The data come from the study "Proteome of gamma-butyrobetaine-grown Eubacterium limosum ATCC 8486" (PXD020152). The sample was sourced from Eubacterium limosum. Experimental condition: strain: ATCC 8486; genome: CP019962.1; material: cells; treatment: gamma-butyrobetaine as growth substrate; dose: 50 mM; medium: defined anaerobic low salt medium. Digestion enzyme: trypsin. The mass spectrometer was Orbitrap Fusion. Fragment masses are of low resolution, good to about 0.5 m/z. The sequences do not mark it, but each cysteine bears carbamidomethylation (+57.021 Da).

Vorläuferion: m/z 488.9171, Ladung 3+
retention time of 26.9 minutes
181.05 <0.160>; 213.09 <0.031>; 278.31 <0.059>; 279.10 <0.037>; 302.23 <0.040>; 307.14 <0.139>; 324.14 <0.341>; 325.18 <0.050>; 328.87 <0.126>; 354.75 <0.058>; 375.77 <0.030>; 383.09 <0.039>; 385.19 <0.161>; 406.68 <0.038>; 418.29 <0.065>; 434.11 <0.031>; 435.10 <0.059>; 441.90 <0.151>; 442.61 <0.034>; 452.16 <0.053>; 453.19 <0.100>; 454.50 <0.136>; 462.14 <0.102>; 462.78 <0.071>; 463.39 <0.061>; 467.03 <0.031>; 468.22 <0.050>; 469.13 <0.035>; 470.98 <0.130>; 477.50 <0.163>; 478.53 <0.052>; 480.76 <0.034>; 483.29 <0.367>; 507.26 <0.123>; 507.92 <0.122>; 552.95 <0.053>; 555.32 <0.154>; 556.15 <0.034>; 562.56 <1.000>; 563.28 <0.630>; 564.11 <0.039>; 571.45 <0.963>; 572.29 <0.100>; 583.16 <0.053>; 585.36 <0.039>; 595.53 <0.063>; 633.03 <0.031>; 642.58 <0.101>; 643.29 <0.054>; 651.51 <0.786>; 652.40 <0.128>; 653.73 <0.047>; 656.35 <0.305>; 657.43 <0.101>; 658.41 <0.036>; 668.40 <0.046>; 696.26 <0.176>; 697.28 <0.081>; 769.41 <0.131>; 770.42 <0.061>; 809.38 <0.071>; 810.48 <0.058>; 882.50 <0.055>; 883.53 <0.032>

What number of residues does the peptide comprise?
Residue count: 12.

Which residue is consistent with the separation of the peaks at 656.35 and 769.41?
The distance between the peaks is 113.06, which fits the residue mass of leucine or isoleucine (L/I), 113.08.

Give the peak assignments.
181.05	y3^2 +LTK
418.29	y4 +G
555.32	y5 +H
656.35	y6 +T
328.87	y6^2
769.41	y7 +I
385.19	y7^2
882.50	y8 +L
441.90	y8^2
507.26	y9^2 +M
571.45	y10^2 +Q
651.51	y11^2 +C
324.14	b2 +YC
452.16	b3 +Q
583.16	b4 +M
696.26	b5 +L
809.38	b6 +I
434.11	b3-18
435.10	b3-17
483.29	p-18^3
556.15	y5 M+1
657.43	y6 M+1
697.28	b5 M+1
770.42	y7 M+1
883.53	y8 M+1

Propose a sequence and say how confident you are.
1. YCQMLITHGLTK | 0.99

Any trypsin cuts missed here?
Missed cleavages: none.

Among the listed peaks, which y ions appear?
y3, y4, y5, y6, y7, y8, y9, y10 and y11.